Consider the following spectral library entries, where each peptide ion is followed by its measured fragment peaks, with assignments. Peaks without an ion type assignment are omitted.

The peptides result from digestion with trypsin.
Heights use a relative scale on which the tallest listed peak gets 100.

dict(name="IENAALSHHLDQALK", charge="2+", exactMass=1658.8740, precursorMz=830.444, ms2={
    129.103: (25, "y1-H2O"),
    147.113: (21, "y1"),
    215.139: (56, "a2"),
    243.134: (21, "b2"),
    260.197: (39, "y2"),
    357.177: (63, "b3"),
    386.168: (19, "ENAA internal"),
    459.292: (60, "y4"),
    482.225: (17, "b5-NH3"),
    499.250: (47, "b5"),
    665.337: (18, "b12++"),
    687.397: (21, "y6"),
    700.851: (47, "b13++"),
    709.380: (44, "y13++"),
    824.459: (75, "y7"),
    961.522: (48, "y8"),
    973.483: (16, "b9"),
    1048.556: (100, "y9"),
    1086.571: (17, "b10"),
    1161.631: (51, "y10"),
    1201.594: (46, "b11"),
    1400.688: (19, "b13")
})
Estimated probability: 99%

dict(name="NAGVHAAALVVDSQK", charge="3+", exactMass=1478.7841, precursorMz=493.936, ms2={
    110.072: (21, "H immonium"),
    129.103: (14, "y1-H2O"),
    130.087: (8, "y1-NH3"),
    147.113: (13, "y1"),
    158.092: (32, "a2"),
    186.088: (12, "b2"),
    209.104: (7, "HA internal"),
    215.103: (8, "VD internal"),
    216.098: (9, "SQ internal"),
    258.144: (10, "y2-NH3"),
    275.172: (8, "y2"),
    294.157: (11, "GVH internal"),
    362.203: (40, "y3"),
    365.192: (9, "AGVH internal"),
    477.231: (62, "y4"),
    550.274: (9, "b6"),
    569.811: (6, "y11++"),
    570.313: (6, "y11++ 13C"),
    576.299: (100, "y5"),
    621.311: (11, "b7"),
    675.373: (44, "y6"),
    692.347: (50, "b8"),
    805.433: (39, "b9"),
    859.487: (10, "y8"),
    904.500: (9, "b10"),
    930.527: (9, "y9"),
    1001.561: (9, "y10")
})
Estimated probability: 99%

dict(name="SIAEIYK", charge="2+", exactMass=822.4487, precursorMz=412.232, ms2={
    60.045: (4, "a1"),
    84.081: (4, "K-NH3 immonium"),
    86.097: (22, "L/I immonium"),
    129.102: (6, "y1-H2O"),
    130.086: (4, "y1-NH3"),
    136.076: (7, "Y immonium"),
    147.113: (8, "y1"),
    173.129: (100, "a2"),
    201.087: (8, "AE internal"),
    201.124: (8, "b2"),
    292.165: (2, "y2-H2O"),
    310.176: (14, "y2"),
    314.173: (8, "IAE internal"),
    423.261: (5, "y3"),
    552.298: (1, "y4"),
    623.340: (4, "y5")
})
Estimated probability: 99%

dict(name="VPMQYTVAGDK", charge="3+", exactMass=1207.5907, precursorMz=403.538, ms2={
    84.045: (14, "Q-NH3 immonium"),
    84.082: (42, "K-NH3 immonium"),
    101.071: (8, "Q immonium"),
    129.102: (41, "y1-H2O"),
    130.087: (33, "y1-NH3"),
    136.076: (54, "Y immonium"),
    143.118: (4, "VA-CO internal"),
    147.113: (41, "y1"),
    171.113: (5, "VA internal"),
    173.129: (11, "TV-CO internal"),
    195.603: (4, "y4++"),
    197.129: (8, "b2"),
    201.123: (4, "TV internal"),
    262.139: (19, "y2"),
    319.162: (49, "y3"),
    328.169: (3, "b3"),
    357.158: (42, "PMQ internal"),
    390.198: (100, "y4"),
    456.228: (21, "b4"),
    489.268: (52, "y5"),
    520.220: (9, "PMQY internal"),
    590.319: (4, "y6"),
    619.286: (15, "b5"),
    702.329: (13, "b6-H2O"),
    720.336: (5, "b6")
})
Estimated probability: 99%

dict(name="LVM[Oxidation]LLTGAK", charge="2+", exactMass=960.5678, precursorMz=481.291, ms2={
    72.082: (64, "V immonium"),
    84.081: (12, "K-NH3 immonium"),
    86.097: (14, "L/I immonium"),
    129.103: (100, "y1-H2O"),
    130.087: (1, "y1-NH3"),
    147.113: (2, "y1"),
    185.165: (9, "a2"),
    213.160: (2, "b2"),
    360.196: (2, "b3"),
    376.217: (2, "y4"),
    489.302: (2, "y5"),
    602.386: (3, "y6"),
    685.424: (2, "y7-CH4SO")
})
Estimated probability: 99%